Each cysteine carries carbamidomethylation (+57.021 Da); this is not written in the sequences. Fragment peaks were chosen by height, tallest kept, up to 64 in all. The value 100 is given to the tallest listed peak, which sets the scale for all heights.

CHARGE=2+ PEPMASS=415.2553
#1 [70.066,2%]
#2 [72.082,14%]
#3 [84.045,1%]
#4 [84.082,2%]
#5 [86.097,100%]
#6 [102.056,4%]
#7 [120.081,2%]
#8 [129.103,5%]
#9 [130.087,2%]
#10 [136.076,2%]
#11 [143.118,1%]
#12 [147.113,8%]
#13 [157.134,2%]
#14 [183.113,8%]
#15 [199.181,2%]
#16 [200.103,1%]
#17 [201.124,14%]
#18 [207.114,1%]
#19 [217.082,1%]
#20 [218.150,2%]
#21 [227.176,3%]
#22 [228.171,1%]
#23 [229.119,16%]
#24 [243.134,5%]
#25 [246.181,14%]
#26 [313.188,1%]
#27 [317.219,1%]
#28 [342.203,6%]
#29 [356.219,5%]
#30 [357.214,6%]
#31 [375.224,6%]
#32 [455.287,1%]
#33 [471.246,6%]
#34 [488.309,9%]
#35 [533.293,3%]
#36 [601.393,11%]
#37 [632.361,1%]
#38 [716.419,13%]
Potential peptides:
#1 LDIIEVK: 0.99
Chemical formula: C38H68N8O12
Calculated mass: 828.4957 Da
Precursor error: +0.5 ppm
Intensity explained: 90%
Bonds covered: 6 of 6
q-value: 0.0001
Organism: Photorhabdus laumondii
Neutral mass: 828.496 Da
Identified fragments:
#1 [70.066,2%] = ?
#2 [72.082,14%] = imm V
#3 [84.045,1%] = imm E-H2O
#4 [84.082,2%] = imm K-NH3
#5 [86.097,100%] = imm L/I
#6 [102.056,4%] = imm E
#7 [120.081,2%] = ?
#8 [129.103,5%] = y(1)-H2O
#9 [130.087,2%] = y(1)-NH3
#10 [136.076,2%] = ?
#11 [143.118,1%] = ?
#12 [147.113,8%] = y(1)
#13 [157.134,2%] = ?
#14 [183.113,8%] = ?
#15 [199.181,2%] = int. II-CO
#16 [200.103,1%] = ?
#17 [201.124,14%] = a(2)
#18 [207.114,1%] = ?
#19 [217.082,1%] = ?
#20 [218.150,2%] = ?
#21 [227.176,3%] = int. II
#22 [228.171,1%] = y(2)-H2O
#23 [229.119,16%] = b(2)
#24 [243.134,5%] = int. IE
#25 [246.181,14%] = y(2)
#26 [313.188,1%] = ?
#27 [317.219,1%] = ?
#28 [342.203,6%] = b(3)
#29 [356.219,5%] = int. IIE
#30 [357.214,6%] = y(3)-H2O
#31 [375.224,6%] = y(3)
#32 [455.287,1%] = b(4)
#33 [471.246,6%] = int. DIIE
#34 [488.309,9%] = y(4)
#35 [533.293,3%] = ?
#36 [601.393,11%] = y(5)
#37 [632.361,1%] = ?
#38 [716.419,13%] = y(6)

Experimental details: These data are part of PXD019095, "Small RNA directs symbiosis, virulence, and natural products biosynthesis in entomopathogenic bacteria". The sample is from Photorhabdus laumondii. Enzyme: trypsin. Instrument of acquisition: Q Exactive.